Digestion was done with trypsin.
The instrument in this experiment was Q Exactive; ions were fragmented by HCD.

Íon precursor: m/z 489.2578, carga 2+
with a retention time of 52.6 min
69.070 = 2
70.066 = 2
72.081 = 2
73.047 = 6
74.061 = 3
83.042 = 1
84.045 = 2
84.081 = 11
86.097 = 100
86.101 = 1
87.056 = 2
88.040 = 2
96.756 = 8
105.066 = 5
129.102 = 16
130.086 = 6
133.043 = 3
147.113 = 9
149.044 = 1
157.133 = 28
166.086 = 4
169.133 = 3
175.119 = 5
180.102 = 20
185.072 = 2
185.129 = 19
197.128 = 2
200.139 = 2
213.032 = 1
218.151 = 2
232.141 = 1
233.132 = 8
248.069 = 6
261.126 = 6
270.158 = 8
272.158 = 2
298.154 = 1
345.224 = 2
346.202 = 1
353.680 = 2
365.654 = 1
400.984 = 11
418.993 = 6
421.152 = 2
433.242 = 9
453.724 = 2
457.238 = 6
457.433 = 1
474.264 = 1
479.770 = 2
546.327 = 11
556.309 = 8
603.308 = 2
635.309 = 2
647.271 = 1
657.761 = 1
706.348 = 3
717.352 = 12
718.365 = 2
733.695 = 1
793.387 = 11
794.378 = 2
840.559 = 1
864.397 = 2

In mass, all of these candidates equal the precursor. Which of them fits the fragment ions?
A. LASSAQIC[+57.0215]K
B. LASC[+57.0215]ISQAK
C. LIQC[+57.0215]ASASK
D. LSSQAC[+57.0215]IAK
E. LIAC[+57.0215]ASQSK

Answer: B

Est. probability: 0.99
Peak assignments: 86.097 -> Imm-L/I; 157.133 -> a2; 185.129 -> b2; 129.102 -> y1-H2O; 84.081 -> Imm-K-NH3; 546.327 -> y5; 793.387 -> y7; 433.242 -> y4; 147.113 -> y1; 130.086 -> y1-NH3; 248.069 -> int SC[+57.0215]; 133.043 -> Imm-C(cam); 706.348 -> y6; 84.045 -> Imm-Q-NH3; 200.139 -> y2-H2O; 218.151 -> y2; 353.680 -> y6++; 272.158 -> b3; 346.202 -> y3
Likely also present: IM[+15.9949]NEEGLR [z=2] - 175.119 -> y1; 261.126 -> b2; 345.224 -> y3; 474.264 -> y4; 603.308 -> y5; 717.352 -> y6